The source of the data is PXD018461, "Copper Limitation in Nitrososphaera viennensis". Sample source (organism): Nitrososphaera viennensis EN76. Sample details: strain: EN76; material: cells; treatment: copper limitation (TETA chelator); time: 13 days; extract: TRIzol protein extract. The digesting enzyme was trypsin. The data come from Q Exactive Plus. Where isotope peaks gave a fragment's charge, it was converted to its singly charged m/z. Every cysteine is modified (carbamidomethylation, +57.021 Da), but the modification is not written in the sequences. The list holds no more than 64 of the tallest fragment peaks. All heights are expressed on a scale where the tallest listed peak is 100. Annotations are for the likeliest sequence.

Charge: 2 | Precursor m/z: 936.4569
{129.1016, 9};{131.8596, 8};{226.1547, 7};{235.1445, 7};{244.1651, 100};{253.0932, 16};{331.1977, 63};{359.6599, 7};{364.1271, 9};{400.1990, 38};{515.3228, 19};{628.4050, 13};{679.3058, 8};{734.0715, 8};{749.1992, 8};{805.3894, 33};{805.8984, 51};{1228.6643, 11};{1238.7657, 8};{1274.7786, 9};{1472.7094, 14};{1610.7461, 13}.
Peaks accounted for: y2 244.1651; y3 331.1977; y5 515.3228; y6 628.4050; y11 1228.6643; y13 1472.7094; y14++ 805.3894; b3 400.1990; b11++ 679.3058; y1-H2O 129.1016; y2-H2O 226.1547; b14-H2O 1610.7461; a2 235.1445; int. HD 253.0932; y14++ iso1 805.8984
Call: YVHDEGHYGWLLASPK (90%)
Modifications: none
Chemical formula: C88H122N22O24
Monoisotopic mass: 1870.9002 Da
Error: -0.5 ppm
Matched intensity: 87%
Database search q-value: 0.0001
Protein match: Uncharacterized protein (NVIE_012500, A0A060HIY6)
Protein positions: 85-100